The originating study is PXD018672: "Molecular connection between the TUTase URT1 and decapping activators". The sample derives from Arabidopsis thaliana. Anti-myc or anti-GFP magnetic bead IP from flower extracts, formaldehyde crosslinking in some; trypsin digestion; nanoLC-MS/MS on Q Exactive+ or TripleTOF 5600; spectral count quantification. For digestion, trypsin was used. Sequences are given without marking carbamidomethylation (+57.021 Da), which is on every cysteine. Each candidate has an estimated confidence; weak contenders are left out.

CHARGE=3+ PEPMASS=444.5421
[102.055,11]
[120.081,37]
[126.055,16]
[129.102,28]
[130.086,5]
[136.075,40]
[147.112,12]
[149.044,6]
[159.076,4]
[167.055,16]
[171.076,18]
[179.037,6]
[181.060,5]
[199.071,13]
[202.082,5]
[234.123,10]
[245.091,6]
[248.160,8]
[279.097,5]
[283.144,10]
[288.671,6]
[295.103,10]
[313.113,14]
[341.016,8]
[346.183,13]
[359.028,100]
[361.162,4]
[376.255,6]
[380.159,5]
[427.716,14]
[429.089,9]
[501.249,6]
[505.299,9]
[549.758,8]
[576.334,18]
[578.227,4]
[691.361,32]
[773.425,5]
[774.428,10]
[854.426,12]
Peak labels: 147.11 y1; 248.16 y2; 376.26 y3; 505.30 y4; 576.33 y5; 288.67 y5(2+); 691.36 y6; 346.18 y6(2+); 854.43 y7; 427.72 y7(2+); 501.25 y8(2+); 129.10 y1-H2O; 130.09 y1-NH3; 549.76 y9-NH3(2+); 199.07 b2-H2O; 313.11 b3-H2O; 102.06 a1; 202.08 internal SN; 279.10 internal YD; 120.08 immonium F; 136.08 immonium Y
Leading candidate: ESNFYDAEKTK 99%
Modifications: none
Formula: C58H86N14O22
Calculated monoisotopic mass: 1330.6041 Da
Matched intensity: 55%
Cleavages seen: 8 of 10
Order not fixed by the main ion series: E1-N3